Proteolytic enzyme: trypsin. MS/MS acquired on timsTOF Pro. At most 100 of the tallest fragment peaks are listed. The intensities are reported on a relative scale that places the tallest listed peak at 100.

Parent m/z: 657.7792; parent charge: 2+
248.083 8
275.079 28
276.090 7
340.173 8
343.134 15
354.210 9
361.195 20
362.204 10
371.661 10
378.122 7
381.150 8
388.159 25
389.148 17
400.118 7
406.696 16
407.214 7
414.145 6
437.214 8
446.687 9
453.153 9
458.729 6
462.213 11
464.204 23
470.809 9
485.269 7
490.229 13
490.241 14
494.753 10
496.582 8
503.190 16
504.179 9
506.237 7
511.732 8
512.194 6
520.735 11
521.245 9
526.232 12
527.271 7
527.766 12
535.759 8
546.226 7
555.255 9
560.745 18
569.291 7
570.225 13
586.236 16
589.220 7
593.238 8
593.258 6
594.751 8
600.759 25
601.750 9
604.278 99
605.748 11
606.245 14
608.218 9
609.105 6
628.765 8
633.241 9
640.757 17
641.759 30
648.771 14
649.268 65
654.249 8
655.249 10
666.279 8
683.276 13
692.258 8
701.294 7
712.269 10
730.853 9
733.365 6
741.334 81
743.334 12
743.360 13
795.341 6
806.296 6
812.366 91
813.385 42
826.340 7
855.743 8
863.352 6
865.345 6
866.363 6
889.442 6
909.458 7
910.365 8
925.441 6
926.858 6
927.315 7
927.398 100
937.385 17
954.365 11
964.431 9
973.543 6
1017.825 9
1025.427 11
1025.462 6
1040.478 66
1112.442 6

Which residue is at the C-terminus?
R (arginine).

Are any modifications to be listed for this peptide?
Yes, report carbamidomethylation on C2.

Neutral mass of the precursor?
1313.544 Da, which is the difference m/z − 1.00728 multiplied by 2.

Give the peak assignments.
- y2 +WR, 361.195
- y3 +E, 490.241
- y4 +N, 604.278
- y5 +H, 741.334
- y6 +A, 812.366
- y6(2+), 406.696
- y7 +D, 927.398
- y7(2+), 464.204
- y8 +L, 1040.478
- y8(2+), 520.735
- y9(2+) +C(cam), 600.759
- b2 +NC(cam), 275.079
- b3 +L, 388.159
- b4 +D, 503.190
- b8, 954.365
- y6-17, 795.341
- y7-17, 910.365
- y8-18(2+), 511.732
- precursor-18(2+), 648.771
- precursor-17(2+), 649.268
- int(HNE), 381.150
- int(C(cam)LD), 389.148
- int(LDAH), 437.214

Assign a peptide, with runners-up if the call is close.
NC(cam)LDAHNEWR 99%